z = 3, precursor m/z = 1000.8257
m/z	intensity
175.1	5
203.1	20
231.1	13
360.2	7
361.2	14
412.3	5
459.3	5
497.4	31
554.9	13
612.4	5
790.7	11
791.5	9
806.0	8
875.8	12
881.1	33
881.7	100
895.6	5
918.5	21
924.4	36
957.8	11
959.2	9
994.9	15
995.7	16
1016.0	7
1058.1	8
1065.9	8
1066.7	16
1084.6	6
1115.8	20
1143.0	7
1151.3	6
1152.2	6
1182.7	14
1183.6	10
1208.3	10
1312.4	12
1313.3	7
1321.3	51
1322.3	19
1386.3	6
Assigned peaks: y1 = 175.1, y2 = 361.2, y7²⁺ = 497.4, y8²⁺ = 554.9, y9²⁺ = 612.4, y15²⁺ = 959.2, y16²⁺ = 1016.0, y17²⁺ = 1065.9, y18²⁺ = 1115.8, y19²⁺ = 1151.3, y20²⁺ = 1208.3, y20³⁺ = 806.0, y22²⁺ = 1321.3, y23³⁺ = 924.4, b2 = 231.1, b3 = 360.2, b10 = 1084.6, b18-H2O²⁺ = 995.7, a2 = 203.1, y23-H2O³⁺ or y23-NH3³⁺ = 918.5, parent-H2O³⁺ = 994.9
Peptide call: MVEPENAVTITPLRPEDDYSPREWR
Estimated probability: 0.99
Alternatives: none
Elemental formula: C131H202N36O43S
Theoretical neutral mass: 2999.4447 Da
Error: +3.5 ppm
Share of listed intensity explained: 52%
Backbone bonds with an ion: 13 of 24
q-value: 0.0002
Protein match: Protein scribble homolog (Scrib, Q80U72)
Protein's organism: Mus musculus
Precursor neutral mass: 2999.455 Da
Order not shown by the fragments: M1-V2, P4-E5, T11-E16, Y19-E23

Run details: Sample from Mus musculus. Nuclear extracts, anti-FLAG M2 magnetic bead IP, on-bead trypsin/LysC digestion, C18 StageTip desalting; nano-LC on 50 cm C18 column, 100 min gradient, Orbitrap Fusion with HCD fragmentation and ion trap MS2; label-free quantification. Sample conditions: strain: TX1072 female embryonic stem cell line or derived clone; material: embryonic stem cell nuclear extract; extract: anti-FLAG immunoprecipitation, on-bead digest. The proteins underwent trypsin digestion. Fragmentation was carried out by HCD, with Orbitrap Fusion as the instrument. Fragment m/z values are accurate only to about 0.5.